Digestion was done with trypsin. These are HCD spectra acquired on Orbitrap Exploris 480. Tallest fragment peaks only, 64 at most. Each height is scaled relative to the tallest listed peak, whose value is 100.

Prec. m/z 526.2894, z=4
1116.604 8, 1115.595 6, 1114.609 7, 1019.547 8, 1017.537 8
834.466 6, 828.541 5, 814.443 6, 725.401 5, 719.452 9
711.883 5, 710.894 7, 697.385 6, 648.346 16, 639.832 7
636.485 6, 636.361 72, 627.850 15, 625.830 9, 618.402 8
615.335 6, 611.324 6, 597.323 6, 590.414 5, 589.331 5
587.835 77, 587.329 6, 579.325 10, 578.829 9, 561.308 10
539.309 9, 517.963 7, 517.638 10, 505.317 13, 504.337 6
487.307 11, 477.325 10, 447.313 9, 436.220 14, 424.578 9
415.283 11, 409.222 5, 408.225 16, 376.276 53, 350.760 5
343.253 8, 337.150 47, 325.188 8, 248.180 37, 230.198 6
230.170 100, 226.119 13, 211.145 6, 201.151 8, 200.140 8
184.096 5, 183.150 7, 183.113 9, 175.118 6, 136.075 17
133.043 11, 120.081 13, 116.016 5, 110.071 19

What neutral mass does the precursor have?
Take the m/z, subtract 1.00728, multiply what remains by 4, and you get 2101.128 Da.

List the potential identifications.
EPQVYTLPPSRDELTK[+229.1629] - confident, 99%

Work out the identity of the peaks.
230.170 = whole tag, 587.835 = y8 2+, 636.361 = y9 2+, 376.276 = y1, 337.150 = b3-H2O, 136.075 = imm Y, 627.850 = y9-NH3 2+, 436.220 = b4-H2O, 226.119 = int. PQ, 579.325 = y8-NH3 2+, 477.325 = y2, 719.452 = y4, 424.578 = y9 3+, 578.829 = y8-H2O 2+, 539.309 = y7 2+, 625.830 = b11-H2O 2+, 325.188 = int. PQV, 183.150 = int. LP-CO, 211.145 = int. LP, 590.414 = y3

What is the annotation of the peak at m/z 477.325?
m/z 477.325 is y2: the last 2 residues (TK), charge 1+.

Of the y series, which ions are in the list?
y1, y2, y3, y4, y7, y8 and y9.

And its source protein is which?
Immunoglobulin gamma-1 heavy chain (P0DOX5), residues 347 to 362 (shared; other genes: 1).